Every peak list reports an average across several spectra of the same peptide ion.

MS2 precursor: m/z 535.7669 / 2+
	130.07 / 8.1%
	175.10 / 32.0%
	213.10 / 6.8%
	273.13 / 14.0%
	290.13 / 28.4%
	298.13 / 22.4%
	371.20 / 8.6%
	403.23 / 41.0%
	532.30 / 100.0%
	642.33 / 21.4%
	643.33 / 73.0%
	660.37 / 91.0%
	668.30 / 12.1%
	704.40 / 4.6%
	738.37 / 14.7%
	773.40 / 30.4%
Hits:
* Q[Gln->pyro-Glu]WLQEIDR, 0.99
PTMs: cyclisation to pyroglutamate on Q1; Molecular formula: C48H71N13O15; Theoretical neutral mass: 1069.5193 Da; Share of listed intensity explained: 92%; Order not shown by the fragments: Q1-W2
Matched peaks: 175.10 = y1, 290.13 = y2, 403.23 = y3, 532.30 = y4, 660.37 = y5, 773.40 = y6, 298.13 = b2, 668.30 = b5, 273.13 = y2-NH3, 642.33 = y5-H2O, 643.33 = y5-NH3

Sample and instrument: The biological source of the sample is Rattus norvegicus. The fragmentation method was CID. Fragments were measured at unit resolution, so match them within 0.5 m/z.